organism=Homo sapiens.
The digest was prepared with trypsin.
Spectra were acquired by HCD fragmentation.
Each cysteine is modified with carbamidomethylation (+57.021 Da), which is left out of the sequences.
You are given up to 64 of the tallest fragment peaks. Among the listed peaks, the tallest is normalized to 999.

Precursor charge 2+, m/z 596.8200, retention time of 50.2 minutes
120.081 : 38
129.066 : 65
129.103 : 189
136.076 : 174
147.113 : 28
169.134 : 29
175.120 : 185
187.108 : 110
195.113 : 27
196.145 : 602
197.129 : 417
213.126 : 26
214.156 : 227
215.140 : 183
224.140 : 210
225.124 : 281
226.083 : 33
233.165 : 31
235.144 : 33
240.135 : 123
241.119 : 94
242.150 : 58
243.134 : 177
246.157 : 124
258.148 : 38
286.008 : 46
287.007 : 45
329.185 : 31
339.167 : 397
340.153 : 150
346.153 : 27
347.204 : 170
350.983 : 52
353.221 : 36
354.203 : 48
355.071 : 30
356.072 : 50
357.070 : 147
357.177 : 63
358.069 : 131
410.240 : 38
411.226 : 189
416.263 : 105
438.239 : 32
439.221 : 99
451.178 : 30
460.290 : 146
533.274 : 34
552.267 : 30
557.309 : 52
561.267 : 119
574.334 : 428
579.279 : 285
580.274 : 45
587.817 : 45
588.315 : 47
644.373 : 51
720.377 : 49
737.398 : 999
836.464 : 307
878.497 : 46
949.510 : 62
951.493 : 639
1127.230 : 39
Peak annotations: 175.120 (y1), 246.157 (y2), 347.204 (y3), 460.290 (y4), 574.334 (y5), 737.398 (y6), 836.464 (y7), 951.493 (y8), 242.150 (b2), 357.177 (b3), 557.309 (y5-NH3), 720.377 (y6-NH3), 224.140 (b2-H2O), 225.124 (b2-NH3), 339.167 (b3-H2O), 340.153 (b3-NH3), 438.239 (b4-H2O), 439.221 (b4-NH3), 214.156 (a2), 329.185 (a3), 587.817 (p-H2O^2), 588.315 (p-NH3^2), 197.129 (internal LT-H2O), 215.140 (internal LT), 136.076 (Imm-Y)
Candidates:
#1 QLDVYNLTAR, probability 99%
Formula: C52H85N15O17 | Error: +0.6 ppm | Matched intensity: 62% | Bond coverage: 8 of 9 | From protein: Kinesin-like protein KIF3A (KIF3A, Q9Y496) | Location: 73-82 | Species: Homo sapiens | Order not shown by the fragments: Q1-L2